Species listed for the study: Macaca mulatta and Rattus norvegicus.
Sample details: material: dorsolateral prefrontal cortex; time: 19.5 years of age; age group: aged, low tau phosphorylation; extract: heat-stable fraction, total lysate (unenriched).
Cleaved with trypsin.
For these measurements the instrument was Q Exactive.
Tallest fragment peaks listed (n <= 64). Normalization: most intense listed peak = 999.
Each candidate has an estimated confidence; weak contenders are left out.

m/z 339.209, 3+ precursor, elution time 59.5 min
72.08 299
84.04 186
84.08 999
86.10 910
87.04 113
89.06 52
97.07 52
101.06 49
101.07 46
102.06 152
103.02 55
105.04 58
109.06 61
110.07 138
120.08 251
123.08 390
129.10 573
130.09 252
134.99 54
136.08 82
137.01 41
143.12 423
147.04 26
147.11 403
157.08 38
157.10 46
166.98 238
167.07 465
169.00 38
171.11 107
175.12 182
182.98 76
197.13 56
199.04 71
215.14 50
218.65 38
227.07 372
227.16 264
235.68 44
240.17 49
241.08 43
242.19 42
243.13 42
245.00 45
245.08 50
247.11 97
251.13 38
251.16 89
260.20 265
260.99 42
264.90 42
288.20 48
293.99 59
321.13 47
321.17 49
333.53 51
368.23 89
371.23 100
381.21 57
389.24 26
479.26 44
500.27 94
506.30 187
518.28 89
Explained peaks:
| m/z | ion |
|---|---|
| 147.11 | y1+ |
| 260.20 | y2+ |
| 389.24 | y3+ |
| 518.28 | y4+ |
| 129.10 | b2++ |
| 130.09 | y1-NH3+ |
| 242.19 | y2-H2O+ |
| 371.23 | y3-H2O+ |
| 500.27 | y4-H2O+ |
| 240.17 | b2-NH3+ |
| 368.23 | b3-NH3+ |
| 333.53 | parent-NH3+++ |
| 84.04 | E-H2O immonium |
| 84.08 | K-NH3 immonium |
| 86.10 | L/I immonium |
| 101.07 | Q immonium |
| 102.06 | E immonium |
Sequence: KKQIEELK (99%)
Modified residues: none; Calculated mass: 1014.6073 Da; Intensity explained: 45%; Bond coverage: 5 of 7; Neutral mass: 1014.605 Da; Order not fixed by the main ion series: Q3-I4